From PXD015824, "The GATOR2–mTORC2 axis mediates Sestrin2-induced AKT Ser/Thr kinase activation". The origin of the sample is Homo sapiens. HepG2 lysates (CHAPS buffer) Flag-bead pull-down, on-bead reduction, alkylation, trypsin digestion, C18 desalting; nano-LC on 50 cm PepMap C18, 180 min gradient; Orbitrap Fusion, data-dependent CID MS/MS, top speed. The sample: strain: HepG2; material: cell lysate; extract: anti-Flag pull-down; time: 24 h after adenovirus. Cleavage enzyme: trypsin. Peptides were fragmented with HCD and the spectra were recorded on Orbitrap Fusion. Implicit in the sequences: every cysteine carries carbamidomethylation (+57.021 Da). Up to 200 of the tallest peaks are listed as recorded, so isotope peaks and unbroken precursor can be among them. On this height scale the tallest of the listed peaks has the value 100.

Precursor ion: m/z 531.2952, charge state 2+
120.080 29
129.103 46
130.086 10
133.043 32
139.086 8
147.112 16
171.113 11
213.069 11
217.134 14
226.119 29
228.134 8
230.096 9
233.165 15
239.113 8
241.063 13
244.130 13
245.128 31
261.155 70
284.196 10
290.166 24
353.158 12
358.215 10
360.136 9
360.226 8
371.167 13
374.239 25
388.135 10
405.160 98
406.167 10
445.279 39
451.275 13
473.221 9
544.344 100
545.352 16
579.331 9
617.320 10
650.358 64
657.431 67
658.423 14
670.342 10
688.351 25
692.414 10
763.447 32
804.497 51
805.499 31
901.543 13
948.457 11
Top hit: CPFIVALNK
Est. probability: 99%
Also possible: nothing close
Mods: only the fixed ones
Chemical formula: C49H80N12O12S
Calculated mass: 1060.5739 Da
Share of listed intensity explained: 72%
Bonds covered: 8 of 8
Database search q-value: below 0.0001
Protein match: Eukaryotic translation initiation factor 5B (EIF5B, O60841)
Taxon: Homo sapiens
Precursor neutral mass: 1060.576 Da
Ions assigned: 120.080 [imm F], 129.103 [y1-H2O], 130.086 [y1-NH3], 133.043 [a1], 147.112 [y1], 171.113 [int. VA], 217.134 [int. PF-CO], 228.134 [int. LN], 230.096 [a2], 244.130 [y2-NH3], 245.128 [int. PF], 261.155 [y2], 284.196 [int. IVA], 358.215 [int. PFI], 360.226 [int. FIV], 374.239 [y3], 405.160 [b3], 445.279 [y4], 451.275 [y8 2+], 544.344 [y5], 545.352 [y5 isotope], 617.320 [b5], 657.431 [y6], 670.342 [b6-H2O], 688.351 [b6], 804.497 [y7], 805.499 [y7 isotope], 901.543 [y8]